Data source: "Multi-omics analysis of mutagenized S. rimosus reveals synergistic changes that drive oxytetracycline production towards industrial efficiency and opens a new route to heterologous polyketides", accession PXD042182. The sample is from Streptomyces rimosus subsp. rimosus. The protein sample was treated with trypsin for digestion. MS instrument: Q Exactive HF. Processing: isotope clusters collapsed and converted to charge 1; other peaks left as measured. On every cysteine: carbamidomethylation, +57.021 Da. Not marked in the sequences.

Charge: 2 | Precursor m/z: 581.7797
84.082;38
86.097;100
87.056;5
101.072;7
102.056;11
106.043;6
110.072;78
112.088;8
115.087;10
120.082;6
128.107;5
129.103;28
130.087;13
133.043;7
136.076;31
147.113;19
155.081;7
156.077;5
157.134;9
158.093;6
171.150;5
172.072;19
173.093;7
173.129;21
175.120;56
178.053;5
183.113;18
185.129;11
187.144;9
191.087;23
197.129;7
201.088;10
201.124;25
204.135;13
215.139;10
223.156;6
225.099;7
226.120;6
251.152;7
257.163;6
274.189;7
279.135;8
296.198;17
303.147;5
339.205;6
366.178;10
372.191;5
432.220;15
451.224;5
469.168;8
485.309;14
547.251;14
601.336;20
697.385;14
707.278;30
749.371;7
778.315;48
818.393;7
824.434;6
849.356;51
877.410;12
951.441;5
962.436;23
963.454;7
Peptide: VTLAACDAADR
Match probability: 0.99
Modifications: only the fixed ones
Molecular formula: C46H79N15O18S
Precursor mass error: +0.0 ppm
Intensity explained: 48%
Cleavages seen: 7 of 10
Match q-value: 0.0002
Protein match: Erythronolide synthase, modules 1 and 2 (eryA3, A0ABY3YTD1)
Neutral mass: 1161.545 Da
Residues whose order the peaks leave open: V1-T2, A8-D10
Interpreted peaks: 86.097 [imm(L/I)]; 112.088 [imm(R-NH3)]; 133.043 [imm(C(cam))]; 157.134 [internal-LA-CO]; 158.093 [y1-NH3]; 173.129 [a2]; 175.120 [y1]; 183.113 [b2-H2O]; 185.129 [internal-LA]; 187.144 [internal-TL-CO]; 197.129 [internal-TL-H2O]; 201.124 [b2]; 215.139 [internal-TL]; 296.198 [b3-H2O]; 432.220 [y4]; 547.251 [y5]; 707.278 [y6]; 778.315 [y7]; 849.356 [y8]; 962.436 [y9]